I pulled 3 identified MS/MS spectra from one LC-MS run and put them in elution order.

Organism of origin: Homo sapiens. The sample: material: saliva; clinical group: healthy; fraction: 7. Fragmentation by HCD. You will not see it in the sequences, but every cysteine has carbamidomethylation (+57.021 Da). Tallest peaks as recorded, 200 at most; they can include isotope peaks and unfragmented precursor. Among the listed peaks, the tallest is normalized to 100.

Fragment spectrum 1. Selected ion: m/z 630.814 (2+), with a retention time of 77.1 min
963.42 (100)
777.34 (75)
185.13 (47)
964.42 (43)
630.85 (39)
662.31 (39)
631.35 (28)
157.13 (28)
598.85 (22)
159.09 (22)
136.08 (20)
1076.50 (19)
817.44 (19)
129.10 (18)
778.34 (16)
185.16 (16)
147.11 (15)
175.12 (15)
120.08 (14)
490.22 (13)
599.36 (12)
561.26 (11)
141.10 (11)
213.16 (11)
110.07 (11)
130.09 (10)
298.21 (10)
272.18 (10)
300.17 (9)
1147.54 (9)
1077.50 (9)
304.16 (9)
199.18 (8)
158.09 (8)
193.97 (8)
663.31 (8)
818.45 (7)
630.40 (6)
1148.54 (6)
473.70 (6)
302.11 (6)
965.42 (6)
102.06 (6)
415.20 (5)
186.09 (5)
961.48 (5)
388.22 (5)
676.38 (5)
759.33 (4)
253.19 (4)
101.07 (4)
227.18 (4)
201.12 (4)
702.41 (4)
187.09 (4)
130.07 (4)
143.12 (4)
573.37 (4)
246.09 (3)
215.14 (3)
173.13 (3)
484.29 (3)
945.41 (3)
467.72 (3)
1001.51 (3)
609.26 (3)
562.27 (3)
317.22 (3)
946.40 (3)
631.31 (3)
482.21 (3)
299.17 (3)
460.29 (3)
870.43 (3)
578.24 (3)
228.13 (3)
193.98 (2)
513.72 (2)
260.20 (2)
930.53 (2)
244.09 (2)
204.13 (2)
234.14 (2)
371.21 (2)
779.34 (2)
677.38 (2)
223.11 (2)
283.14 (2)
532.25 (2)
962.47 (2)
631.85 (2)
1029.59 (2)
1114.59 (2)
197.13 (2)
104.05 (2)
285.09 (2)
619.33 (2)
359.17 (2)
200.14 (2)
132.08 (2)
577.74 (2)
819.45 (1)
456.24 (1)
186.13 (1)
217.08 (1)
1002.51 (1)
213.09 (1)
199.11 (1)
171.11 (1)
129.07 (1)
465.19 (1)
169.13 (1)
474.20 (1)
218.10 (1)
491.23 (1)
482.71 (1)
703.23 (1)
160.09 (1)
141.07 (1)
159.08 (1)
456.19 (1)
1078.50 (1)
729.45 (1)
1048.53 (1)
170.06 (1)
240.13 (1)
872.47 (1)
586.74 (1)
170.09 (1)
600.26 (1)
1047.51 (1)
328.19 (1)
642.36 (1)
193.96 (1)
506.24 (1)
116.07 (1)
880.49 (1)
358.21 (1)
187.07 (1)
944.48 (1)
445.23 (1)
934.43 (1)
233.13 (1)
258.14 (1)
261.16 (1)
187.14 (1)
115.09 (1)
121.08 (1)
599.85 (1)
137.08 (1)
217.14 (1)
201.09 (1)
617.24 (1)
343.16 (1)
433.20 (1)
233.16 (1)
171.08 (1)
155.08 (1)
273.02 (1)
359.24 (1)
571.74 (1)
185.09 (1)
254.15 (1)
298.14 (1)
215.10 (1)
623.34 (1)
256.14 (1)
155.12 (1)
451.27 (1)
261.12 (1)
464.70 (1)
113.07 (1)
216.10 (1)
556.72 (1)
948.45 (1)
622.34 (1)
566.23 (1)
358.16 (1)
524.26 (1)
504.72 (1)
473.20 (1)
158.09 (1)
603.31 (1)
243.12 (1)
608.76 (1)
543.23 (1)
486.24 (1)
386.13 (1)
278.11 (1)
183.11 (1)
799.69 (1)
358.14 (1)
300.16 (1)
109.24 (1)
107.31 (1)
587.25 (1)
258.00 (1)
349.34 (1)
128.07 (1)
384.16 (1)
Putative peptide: LAIWDTAGQ(deam)ER
Match probability: 99%
Molecular formula: C55H85N15O19; Intensity explained: 54%
Explained peaks: 175.12 [y1 +R] | 304.16 [y2 +E] | 433.20 [y3 +Q(deam)] | 490.22 [y4 +G] | 561.26 [y5 +A] | 662.31 [y6 +T] | 777.34 [y7 +D] | 963.42 [y8 +W] | 482.21 [y8++] | 1076.50 [y9 +I] | 1147.54 [y10 +A] | 185.13 [b2 +LA] | 298.21 [b3 +I] | 484.29 [b4 +W] | 158.09 [y1-NH3] | 415.20 [y3-H2O] | 473.20 [y4-NH3] | 759.33 [y7-H2O] | 945.41 [y8-H2O] | 473.70 [y8-NH3++] | 157.13 [a2] | 101.07 [internal AG-CO] | 129.07 [internal AG] | 159.08 [internal GQ(deam)-CO] | 187.07 [internal GQ(deam)] | 217.08 [internal DT] | 272.18 [internal IW-CO] | 300.17 [internal IW] | 302.11 [internal WD] | 371.21 [internal AIW] | 474.20 [internal WDTA] | 486.24 [internal AIWD] | 102.06 [imm E] | 159.09 [imm W] | 160.09 [imm W isotope] | 186.13 [b2 isotope] | 482.71 [y8++ isotope] | 491.23 [y4 isotope] | 562.27 [y5 isotope] | 663.31 [y6 isotope] | 778.34 [y7 isotope] | 779.34 [y7 2nd isotope] | 964.42 [y8 isotope] | 965.42 [y8 2nd isotope] | 1077.50 [y9 isotope] | 1078.50 [y9 2nd isotope] | 1148.54 [y10 isotope]

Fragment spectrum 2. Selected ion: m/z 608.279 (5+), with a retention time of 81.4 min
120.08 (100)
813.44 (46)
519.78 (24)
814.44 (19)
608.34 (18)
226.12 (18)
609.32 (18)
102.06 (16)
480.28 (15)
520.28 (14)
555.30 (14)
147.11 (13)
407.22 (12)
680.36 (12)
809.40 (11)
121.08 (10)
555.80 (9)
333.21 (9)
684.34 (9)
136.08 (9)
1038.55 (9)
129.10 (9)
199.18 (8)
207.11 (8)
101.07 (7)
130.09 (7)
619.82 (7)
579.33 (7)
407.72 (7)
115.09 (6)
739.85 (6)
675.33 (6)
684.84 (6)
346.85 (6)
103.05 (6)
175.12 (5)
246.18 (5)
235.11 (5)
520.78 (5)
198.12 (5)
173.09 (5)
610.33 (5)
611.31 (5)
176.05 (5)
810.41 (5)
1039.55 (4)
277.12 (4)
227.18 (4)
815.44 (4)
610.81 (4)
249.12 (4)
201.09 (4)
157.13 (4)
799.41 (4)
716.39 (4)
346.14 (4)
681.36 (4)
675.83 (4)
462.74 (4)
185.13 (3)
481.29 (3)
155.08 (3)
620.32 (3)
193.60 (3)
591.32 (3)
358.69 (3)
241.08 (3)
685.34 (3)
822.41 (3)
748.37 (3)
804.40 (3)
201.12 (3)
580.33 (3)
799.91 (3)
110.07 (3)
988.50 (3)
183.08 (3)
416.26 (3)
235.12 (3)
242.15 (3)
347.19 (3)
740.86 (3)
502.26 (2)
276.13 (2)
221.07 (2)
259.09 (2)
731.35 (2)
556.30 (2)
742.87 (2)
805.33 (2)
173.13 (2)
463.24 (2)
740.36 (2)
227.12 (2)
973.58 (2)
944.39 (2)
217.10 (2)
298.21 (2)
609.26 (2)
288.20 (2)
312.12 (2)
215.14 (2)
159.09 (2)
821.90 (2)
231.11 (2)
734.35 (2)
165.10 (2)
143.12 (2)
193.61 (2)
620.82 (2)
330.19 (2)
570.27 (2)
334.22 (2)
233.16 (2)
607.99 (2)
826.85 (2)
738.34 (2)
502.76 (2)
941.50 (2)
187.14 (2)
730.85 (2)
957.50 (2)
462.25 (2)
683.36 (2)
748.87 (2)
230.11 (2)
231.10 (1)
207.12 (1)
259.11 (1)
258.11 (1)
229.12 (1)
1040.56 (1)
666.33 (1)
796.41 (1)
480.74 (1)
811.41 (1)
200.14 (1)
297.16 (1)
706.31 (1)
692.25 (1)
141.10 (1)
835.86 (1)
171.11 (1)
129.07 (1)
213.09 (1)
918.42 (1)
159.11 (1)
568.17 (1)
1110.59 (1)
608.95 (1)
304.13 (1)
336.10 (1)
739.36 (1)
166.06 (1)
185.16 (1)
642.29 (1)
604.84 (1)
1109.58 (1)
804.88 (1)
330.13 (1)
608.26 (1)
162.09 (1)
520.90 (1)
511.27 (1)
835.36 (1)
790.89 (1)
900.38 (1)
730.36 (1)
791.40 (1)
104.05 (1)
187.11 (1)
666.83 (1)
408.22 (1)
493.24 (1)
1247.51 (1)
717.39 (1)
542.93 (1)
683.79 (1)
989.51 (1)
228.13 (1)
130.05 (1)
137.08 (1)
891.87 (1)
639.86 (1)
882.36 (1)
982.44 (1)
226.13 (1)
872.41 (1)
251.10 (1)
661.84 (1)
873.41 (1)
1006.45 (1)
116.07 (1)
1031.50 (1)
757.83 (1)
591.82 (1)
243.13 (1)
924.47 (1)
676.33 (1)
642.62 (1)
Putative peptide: (ac)-CTRQGEARFSCFQEEAPQPHYQLR
Match probability: 99%
Molecular formula: C129H193N41O41S2; Intensity explained: 62%; Organism: Homo sapiens
Explained peaks: 175.12 [y1 +R] | 288.20 [y2 +L] | 416.26 [y3 +Q] | 579.33 [y4 +Y] | 716.39 [y5 +H] | 358.69 [y5++] | 813.44 [y6 +P] | 407.22 [y6++] | 941.50 [y7 +Q] | 1038.55 [y8 +P] | 519.78 [y8++] | 346.85 [y8+++] | 1109.58 [y9 +A] | 555.30 [y9++] | 619.82 [y10++ +E] | 684.34 [y11++ +E] | 748.37 [y12++ +Q] | 821.90 [y13++ +F] | 835.86 [b13++] | 900.38 [b14++ +E] | 796.41 [y6-NH3] | 924.47 [y7-NH3] | 462.74 [y7-NH3++] | 511.27 [y8-NH3++] | 610.81 [y10-H2O++] | 675.33 [y11-H2O++] | 739.36 [y12-H2O++] | 739.85 [y12-NH3++] | 891.87 [b14-NH3++] | 173.09 [internal EA-CO] | 183.08 [internal EA-H2O] | 198.12 [internal PQ-CO] | 201.09 [internal EA] | 207.11 [internal FS-CO] | 207.12 [internal PH-CO] | 217.10 [internal FS-H2O] | 226.12 [internal PQ] | 230.11 [internal QE-CO] | 231.10 [internal EE-CO] | 235.11 [internal FS] | 235.12 [internal PH] | 241.08 [internal EE-H2O] | 242.15 [internal QL] | 258.11 [internal QE] | 259.09 [internal EE] | 276.13 [internal FQ] | 297.16 [internal APQ] | 312.12 [internal EEA-H2O] | 330.13 [internal EEA] | 462.25 [internal ARFS] | 101.07 [imm Q] | 102.06 [imm E] | 110.07 [imm H] | 120.08 [imm F] | 136.08 [imm Y] | 121.08 [imm F isotope] | 137.08 [imm Y isotope] | 227.12 [internal PQ isotope] | 347.19 [y8+++ isotope] | 407.72 [y6++ isotope] | 408.22 [y6++ 2nd isotope] | 463.24 [y7-NH3++ isotope] | 520.28 [y8++ isotope] | 520.78 [y8++ 2nd isotope] | 555.80 [y9++ isotope] | 556.30 [y9++ 2nd isotope] | 580.33 [y4 isotope] | 611.31 [y10-H2O++ isotope] | 620.32 [y10++ isotope] | 620.82 [y10++ 2nd isotope] | 675.83 [y11-H2O++ isotope] | 676.33 [y11-H2O++ 2nd isotope] | 684.84 [y11++ isotope] | 685.34 [y11++ 2nd isotope] | 717.39 [y5 isotope] | 740.36 [y12-NH3++ isotope] | 740.86 [y12-NH3++ 2nd isotope] | 748.87 [y12++ isotope] | 814.44 [y6 isotope] | 815.44 [y6 2nd isotope] | 822.41 [y13++ isotope] | 1039.55 [y8 isotope] | 1040.56 [y8 2nd isotope] | 1110.59 [y9 isotope]

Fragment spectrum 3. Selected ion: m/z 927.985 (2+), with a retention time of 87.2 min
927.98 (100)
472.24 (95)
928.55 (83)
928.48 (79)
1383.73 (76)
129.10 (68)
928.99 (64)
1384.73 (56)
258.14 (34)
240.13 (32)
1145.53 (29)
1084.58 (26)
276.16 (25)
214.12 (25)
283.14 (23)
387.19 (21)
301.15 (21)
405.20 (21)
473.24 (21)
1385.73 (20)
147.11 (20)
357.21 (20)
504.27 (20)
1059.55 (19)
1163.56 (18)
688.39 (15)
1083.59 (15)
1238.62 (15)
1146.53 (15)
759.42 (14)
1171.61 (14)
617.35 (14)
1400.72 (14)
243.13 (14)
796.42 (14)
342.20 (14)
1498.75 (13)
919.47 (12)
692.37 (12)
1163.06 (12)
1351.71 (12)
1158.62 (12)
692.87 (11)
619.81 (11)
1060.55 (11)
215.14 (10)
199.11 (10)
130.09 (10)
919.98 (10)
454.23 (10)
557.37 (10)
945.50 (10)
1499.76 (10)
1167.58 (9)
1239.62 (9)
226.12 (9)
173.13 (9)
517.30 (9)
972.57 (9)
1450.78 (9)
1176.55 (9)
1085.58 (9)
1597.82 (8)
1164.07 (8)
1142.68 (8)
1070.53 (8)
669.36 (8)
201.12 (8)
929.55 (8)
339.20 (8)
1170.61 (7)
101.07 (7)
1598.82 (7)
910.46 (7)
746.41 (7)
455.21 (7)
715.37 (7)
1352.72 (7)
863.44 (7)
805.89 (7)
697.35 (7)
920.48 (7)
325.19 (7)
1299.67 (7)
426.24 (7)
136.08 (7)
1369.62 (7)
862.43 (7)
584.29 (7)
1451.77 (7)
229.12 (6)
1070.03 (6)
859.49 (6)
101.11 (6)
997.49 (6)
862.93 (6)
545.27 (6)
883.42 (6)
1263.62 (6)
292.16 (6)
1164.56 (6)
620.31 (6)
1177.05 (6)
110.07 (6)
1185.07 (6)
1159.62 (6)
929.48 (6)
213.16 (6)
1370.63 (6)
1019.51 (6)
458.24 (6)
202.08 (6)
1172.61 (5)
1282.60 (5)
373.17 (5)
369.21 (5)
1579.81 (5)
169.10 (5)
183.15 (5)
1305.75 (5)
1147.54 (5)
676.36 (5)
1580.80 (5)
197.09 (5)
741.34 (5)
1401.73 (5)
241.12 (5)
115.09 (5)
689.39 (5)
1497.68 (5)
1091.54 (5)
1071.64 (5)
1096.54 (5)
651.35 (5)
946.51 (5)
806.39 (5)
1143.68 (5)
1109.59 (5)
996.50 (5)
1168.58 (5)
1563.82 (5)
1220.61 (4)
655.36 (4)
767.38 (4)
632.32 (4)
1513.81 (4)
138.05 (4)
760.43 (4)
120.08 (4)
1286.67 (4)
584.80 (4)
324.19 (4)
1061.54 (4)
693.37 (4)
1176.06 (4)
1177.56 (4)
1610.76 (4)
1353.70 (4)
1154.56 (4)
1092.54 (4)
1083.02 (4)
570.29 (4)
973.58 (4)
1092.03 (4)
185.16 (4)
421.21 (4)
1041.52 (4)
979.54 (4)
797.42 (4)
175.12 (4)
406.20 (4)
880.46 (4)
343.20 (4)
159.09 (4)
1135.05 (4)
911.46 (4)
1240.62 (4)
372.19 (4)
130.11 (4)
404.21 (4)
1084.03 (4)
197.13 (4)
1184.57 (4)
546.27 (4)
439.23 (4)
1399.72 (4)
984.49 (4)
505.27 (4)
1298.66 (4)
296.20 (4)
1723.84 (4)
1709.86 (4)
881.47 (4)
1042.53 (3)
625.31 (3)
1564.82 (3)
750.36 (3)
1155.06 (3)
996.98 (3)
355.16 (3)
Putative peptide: KEVDPQVNWAALVEEK
Match probability: 99%
Molecular formula: C83H131N21O27; Intensity explained: 61%; Organism: Homo sapiens
Explained peaks: 147.11 [y1 +K] | 276.16 [y2 +E] | 405.20 [y3 +E] | 504.27 [y4 +V] | 617.35 [y5 +L] | 688.39 [y6 +A] | 759.42 [y7 +A] | 945.50 [y8 +W] | 1059.55 [y9 +N] | 1158.62 [y10 +V] | 1286.67 [y11 +Q] | 1383.73 [y12 +P] | 692.37 [y12++] | 1498.75 [y13 +D] | 1597.82 [y14 +V] | 258.14 [b2 +KE] | 357.21 [b3 +V] | 472.24 [b4 +D] | 697.35 [b6 +PQ] | 796.42 [b7 +V] | 910.46 [b8 +N] | 1096.54 [b9 +W] | 1167.58 [b10 +A] | 584.29 [b10++] | 1238.62 [b11 +A] | 619.81 [b11++] | 1351.71 [b12 +L] | 676.36 [b12++] | 1450.78 [b13 +V] | 1579.81 [b14 +E] | 129.10 [y1-H2O] | 130.09 [y1-NH3] | 387.19 [y3-H2O] | 240.13 [b2-H2O] | 241.12 [b2-NH3] | 339.20 [b3-H2O] | 454.23 [b4-H2O] | 455.21 [b4-NH3] | 1220.61 [b11-H2O] | 101.11 [a1] | 669.36 [a6] | 919.47 [prec-NH3++] | 927.98 [prec++] | 185.16 [internal LV-CO] | 201.12 [internal EV-CO] | 213.16 [internal LV] | 214.12 [internal VN] | 226.12 [internal PQ] | 229.12 [internal EV] | 324.19 [internal LVE-H2O] | 325.19 [internal PQV] | 342.20 [internal LVE] | 439.23 [internal PQVN] | 625.31 [internal PQVNW] | 101.07 [imm Q] | 159.09 [imm W] | 130.11 [y1-H2O isotope] | 343.20 [internal LVE isotope] | 406.20 [y3 isotope] | 473.24 [b4 isotope] | 505.27 [y4 isotope] | 584.80 [b10++ isotope] | 620.31 [b11++ isotope] | 689.39 [y6 isotope] | 692.87 [y12++ isotope] | 693.37 [y12++ 2nd isotope] | 760.43 [y7 isotope] | 797.42 [b7 isotope] | 911.46 [b8 isotope] | 919.98 [prec-NH3++ isotope] | 920.48 [prec-NH3++ 2nd isotope] | 928.48 [prec++ isotope] | 928.99 [prec++ 2nd isotope] | 929.48 [prec++ 3rd isotope] | 946.51 [y8 isotope] | 1060.55 [y9 isotope] | 1159.62 [y10 isotope] | 1168.58 [b10 isotope] | 1239.62 [b11 isotope] | 1240.62 [b11 2nd isotope] | 1352.72 [b12 isotope] | 1384.73 [y12 isotope] | 1385.73 [y12 2nd isotope] | 1451.77 [b13 isotope] | 1499.76 [y13 isotope] | 1598.82 [y14 isotope]